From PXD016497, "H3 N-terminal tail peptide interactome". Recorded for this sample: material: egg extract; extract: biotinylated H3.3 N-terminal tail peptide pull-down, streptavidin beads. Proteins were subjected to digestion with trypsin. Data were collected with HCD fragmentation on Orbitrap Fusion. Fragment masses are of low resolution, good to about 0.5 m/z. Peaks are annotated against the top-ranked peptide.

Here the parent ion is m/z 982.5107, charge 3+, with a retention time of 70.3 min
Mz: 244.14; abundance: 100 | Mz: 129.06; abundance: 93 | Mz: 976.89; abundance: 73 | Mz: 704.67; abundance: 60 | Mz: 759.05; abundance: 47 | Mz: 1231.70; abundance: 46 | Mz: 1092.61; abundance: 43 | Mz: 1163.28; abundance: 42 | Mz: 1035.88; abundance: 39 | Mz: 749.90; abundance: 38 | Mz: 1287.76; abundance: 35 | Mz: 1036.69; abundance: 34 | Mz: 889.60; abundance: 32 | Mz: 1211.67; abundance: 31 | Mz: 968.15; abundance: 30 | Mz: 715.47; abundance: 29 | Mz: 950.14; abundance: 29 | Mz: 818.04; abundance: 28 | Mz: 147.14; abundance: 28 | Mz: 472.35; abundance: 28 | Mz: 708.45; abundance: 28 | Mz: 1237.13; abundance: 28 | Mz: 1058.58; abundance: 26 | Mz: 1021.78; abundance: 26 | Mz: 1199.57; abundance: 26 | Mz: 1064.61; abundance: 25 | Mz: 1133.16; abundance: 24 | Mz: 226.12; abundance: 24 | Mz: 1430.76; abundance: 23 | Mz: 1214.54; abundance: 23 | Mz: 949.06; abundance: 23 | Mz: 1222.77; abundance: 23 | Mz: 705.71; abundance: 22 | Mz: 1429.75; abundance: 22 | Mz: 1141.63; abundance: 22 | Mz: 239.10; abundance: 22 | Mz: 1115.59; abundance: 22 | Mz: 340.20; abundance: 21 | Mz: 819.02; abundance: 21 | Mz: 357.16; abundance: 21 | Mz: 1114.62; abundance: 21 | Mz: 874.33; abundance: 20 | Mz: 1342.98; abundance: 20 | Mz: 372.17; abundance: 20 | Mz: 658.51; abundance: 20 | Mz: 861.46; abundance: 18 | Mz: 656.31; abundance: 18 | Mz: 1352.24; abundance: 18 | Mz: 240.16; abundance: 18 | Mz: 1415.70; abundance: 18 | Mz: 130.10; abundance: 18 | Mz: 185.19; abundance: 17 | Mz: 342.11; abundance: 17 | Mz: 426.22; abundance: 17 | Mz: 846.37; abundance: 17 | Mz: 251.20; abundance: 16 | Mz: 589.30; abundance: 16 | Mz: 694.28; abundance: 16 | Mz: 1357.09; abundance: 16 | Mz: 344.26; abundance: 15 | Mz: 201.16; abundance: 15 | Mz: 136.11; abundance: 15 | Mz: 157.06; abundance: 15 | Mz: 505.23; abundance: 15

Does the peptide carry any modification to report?
No modification to report.

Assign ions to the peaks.
a2 or y1-H2O at 129.06 | Imm-Y at 136.11 | y1 at 147.14 | b2 at 157.06 | y2-H2O at 226.12 | y2 at 244.14 | y3 at 372.17 | b12++ at 708.45 | y12++ at 715.47 | b13-H2O++ at 749.90 | b13++ at 759.05 | precursor-H2O+++ at 976.89 | b18++ at 1035.88 | b19++ at 1092.61 | y19++ at 1163.28 | y10 at 1231.70 | y20++ at 1237.13 | b12 at 1415.70 | y12 at 1429.75 | y12 isotope at 1430.76

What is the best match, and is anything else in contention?
VGESTFHTDRWVTPTLNELYNLKPK
ID confidence: 99%
Could also be: n/a

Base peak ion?
m/z 244.14 corresponds to y2, i.e. the last 2 residues (PK), charge 1+.

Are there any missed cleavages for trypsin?
Cleavage did not occur after R10; the total is 1.

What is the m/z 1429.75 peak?
The peak at m/z 1429.75 is y12: the last 12 residues (PTLNELYNLKPK), charge 1+.